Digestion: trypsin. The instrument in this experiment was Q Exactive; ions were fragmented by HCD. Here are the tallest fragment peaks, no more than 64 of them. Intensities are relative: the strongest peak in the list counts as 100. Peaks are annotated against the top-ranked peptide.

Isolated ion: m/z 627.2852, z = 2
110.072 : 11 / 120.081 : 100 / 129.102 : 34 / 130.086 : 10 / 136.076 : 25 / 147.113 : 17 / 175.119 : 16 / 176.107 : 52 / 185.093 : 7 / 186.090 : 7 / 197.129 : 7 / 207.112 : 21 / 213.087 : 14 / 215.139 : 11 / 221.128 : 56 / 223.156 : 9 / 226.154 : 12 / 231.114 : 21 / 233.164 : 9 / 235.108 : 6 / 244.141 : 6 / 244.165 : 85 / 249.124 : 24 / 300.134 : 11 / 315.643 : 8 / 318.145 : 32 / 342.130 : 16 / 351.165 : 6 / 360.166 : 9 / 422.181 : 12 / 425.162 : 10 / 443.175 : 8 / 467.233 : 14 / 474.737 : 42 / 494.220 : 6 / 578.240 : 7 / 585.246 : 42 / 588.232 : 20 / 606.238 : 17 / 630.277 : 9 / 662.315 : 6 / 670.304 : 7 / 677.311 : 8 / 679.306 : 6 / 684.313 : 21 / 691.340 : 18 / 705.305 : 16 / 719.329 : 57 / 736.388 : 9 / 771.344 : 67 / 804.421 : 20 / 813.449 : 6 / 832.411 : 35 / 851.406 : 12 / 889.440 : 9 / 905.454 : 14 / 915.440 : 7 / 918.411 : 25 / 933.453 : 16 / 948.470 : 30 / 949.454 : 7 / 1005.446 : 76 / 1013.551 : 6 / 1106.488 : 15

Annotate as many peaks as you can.
y(1) (175.119); y(3) (422.181); y(4) (585.246); y(5) (684.313); y(6) (771.344); y(7) (918.411); y(8) (1005.446); y(9) (1106.488); b(2) (249.124); y(2)-H2O (244.141); y(8)-H2O++ (494.220); b(2)-H2O (231.114); b(3)-H2O (318.145); a(2) (221.128); SF-CO internal (207.112); SF internal (235.108); imm F (120.081); imm Y (136.076)

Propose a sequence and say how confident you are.
FTSFSVYC[Carbamidomethyl]SR 0.99

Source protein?
DNA (cytosine-5)-methyltransferase 1 (Dnmt1, P13864), residues 413 to 422.

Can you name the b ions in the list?
b2.

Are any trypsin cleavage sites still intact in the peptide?
Missed sites: 0.